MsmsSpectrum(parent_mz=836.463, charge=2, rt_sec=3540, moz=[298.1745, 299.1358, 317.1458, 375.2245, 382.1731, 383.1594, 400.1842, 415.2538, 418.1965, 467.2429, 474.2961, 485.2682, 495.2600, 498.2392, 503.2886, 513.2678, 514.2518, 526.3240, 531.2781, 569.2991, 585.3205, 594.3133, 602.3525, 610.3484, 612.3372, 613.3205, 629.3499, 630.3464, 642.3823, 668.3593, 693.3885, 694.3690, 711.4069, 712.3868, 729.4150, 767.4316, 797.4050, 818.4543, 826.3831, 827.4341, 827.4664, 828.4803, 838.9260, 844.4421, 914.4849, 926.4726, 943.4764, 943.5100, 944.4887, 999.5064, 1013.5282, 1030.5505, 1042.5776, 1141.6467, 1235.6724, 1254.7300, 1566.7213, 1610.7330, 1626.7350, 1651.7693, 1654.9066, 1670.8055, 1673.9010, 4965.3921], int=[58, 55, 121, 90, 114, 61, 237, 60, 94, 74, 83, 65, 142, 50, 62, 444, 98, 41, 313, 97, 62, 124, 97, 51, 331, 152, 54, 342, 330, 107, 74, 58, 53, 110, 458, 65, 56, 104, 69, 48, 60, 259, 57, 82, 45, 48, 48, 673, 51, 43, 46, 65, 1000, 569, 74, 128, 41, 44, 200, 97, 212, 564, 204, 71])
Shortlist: {"TNTTLVVDVSPAVVEK": "99%"}
Mods: none; Molecular formula: C73H126N18O26; Matched intensity: 64%; Bonds covered: 10 of 15; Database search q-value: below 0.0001; Observed mass: 1670.911 Da; Order taken from the database: T1-T3, P11-A12, V14-K16
Peaks accounted for:
- y3, 375.22
- y4, 474.30
- y6, 642.38
- y8, 828.48
- y10, 1042.58
- y11, 1141.65
- y12, 1254.73
- b3, 317.15
- b4, 418.20
- b5, 531.28
- b6, 630.35
- b7, 729.42
- b8, 844.44
- b9, 943.51
- b10, 1030.55
- b3-18, 299.14
- b4-18, 400.18
- b5-18, 513.27
- b5-17, 514.25
- b6-18, 612.34
- b6-17, 613.32
- b7-18, 711.41
- b7-17, 712.39
- a6, 602.35
- int(TTLV), 415.25

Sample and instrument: The biological source of the sample is Adineta vaga. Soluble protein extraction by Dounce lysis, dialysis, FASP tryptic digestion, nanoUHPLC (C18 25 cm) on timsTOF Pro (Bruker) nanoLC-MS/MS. Experimental condition: material: whole animal soluble protein extract. Digestion of the proteins employed trypsin. Spectra were acquired on timsTOF Pro.